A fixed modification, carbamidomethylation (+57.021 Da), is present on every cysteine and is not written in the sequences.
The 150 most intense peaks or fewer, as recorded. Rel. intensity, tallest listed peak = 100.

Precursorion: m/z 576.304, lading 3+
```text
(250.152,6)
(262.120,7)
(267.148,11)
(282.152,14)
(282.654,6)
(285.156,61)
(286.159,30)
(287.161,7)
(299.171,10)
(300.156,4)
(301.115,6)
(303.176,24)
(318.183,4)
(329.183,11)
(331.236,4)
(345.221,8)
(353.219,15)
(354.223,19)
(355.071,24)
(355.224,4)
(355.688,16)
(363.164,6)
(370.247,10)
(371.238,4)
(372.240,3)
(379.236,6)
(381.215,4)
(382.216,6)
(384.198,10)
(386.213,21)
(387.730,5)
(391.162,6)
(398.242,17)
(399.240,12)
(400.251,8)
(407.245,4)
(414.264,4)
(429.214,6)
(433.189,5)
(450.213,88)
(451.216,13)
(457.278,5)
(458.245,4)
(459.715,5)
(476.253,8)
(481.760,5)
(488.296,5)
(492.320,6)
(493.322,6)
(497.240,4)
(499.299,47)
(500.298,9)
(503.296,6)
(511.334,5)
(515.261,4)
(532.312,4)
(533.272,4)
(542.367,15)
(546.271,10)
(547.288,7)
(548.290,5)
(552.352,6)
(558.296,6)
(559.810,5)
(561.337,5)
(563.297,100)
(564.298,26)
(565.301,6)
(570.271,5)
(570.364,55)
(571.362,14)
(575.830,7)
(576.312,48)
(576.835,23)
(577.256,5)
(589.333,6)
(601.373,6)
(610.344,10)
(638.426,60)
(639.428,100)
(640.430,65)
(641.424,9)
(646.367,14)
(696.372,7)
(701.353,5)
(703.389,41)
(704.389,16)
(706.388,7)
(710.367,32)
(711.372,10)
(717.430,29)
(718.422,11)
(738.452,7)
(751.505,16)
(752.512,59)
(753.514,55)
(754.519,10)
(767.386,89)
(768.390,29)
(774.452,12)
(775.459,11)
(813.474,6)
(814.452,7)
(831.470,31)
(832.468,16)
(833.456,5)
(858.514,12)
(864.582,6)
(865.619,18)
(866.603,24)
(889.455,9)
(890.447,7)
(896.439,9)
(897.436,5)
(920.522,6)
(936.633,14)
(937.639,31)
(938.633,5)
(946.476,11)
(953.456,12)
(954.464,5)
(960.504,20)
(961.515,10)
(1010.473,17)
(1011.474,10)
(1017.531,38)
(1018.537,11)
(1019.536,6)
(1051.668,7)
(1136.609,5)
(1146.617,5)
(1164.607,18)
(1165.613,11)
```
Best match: KLGTGLFGGEGFIM[Oxidation]QR
Estimated confidence: 99%
Not ruled out: none
Molecular formula: C77H123N21O22S
Calculated monoisotopic mass: 1725.8872 Da
Matched intensity: 49%
Backbone bonds with an ion: 10 of 15
Neutral mass: 1725.890 Da
Annotated peaks: 303.176 is y2 | 450.213 is y3 | 563.297 is y4 | 282.152 is y4 2+ | 710.367 is y5 | 355.688 is y5 2+ | 767.386 is y6 | 384.198 is y6 2+ | 896.439 is y7 | 953.456 is y8 | 1010.473 is y9 | 457.278 is b5 | 570.364 is b6 | 717.430 is b7 | 774.452 is b8 | 387.730 is b8 2+ | 831.470 is b9 | 1017.531 is b11 | 1164.607 is b12 | 386.213 is y3-CH4SO | 433.189 is y3-NH3 | 499.299 is y4-CH4SO | 546.271 is y4-NH3 | 250.152 is y4-CH4SO 2+ | 646.367 is y5-CH4SO | 703.389 is y6-CH4SO | 889.455 is y8-CH4SO | 946.476 is y9-CH4SO | 570.271 is y10-H2O 2+ | 552.352 is b6-H2O | 814.452 is b9-NH3 | 542.367 is a6 | 1136.609 is a12 | 262.120 is internal FGG | 301.115 is internal GGEG | 318.183 is internal GLF | 329.183 is internal LGTG | 391.162 is internal FGGE | 282.654 is y4 2+ M+1 | 451.216 is y3 M+1 | 564.298 is y4 M+1 | 565.301 is y4 M+2 | 571.362 is b6 M+1 | 704.389 is y6-CH4SO M+1 | 711.372 is y5 M+1 | 768.390 is y6 M+1 | 775.459 is b8 M+1 | 832.468 is b9 M+1 | 897.436 is y7 M+1 | 954.464 is y8 M+1 | 1011.474 is y9 M+1 | 1018.537 is b11 M+1 | 1019.536 is b11 M+2 | 1165.613 is b12 M+1
Probably mixed in: VNAIIPPLALK (2+, m/z 574.87): 285.156 is b3 | 331.236 is y3 | 398.242 is b4 | 638.426 is y6 | 751.505 is y7

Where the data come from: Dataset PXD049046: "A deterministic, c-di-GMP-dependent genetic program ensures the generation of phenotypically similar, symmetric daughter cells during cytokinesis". Species of origin: Myxococcus xanthus. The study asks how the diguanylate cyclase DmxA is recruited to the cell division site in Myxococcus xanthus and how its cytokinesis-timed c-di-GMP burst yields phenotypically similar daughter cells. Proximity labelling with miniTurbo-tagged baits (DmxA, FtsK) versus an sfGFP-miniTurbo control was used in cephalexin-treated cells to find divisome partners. The sample: material: cells; treatment: biotin 100 µM and cephalexin 35 µg/ml; time: 4 h; medium: 1% CTT liquid medium; extract: streptavidin enrichment of biotinylated proteins, on-bead tryptic digest. Digestion protease: trypsin. Mass spectrometer Orbitrap Exploris 480, fragmentation HCD.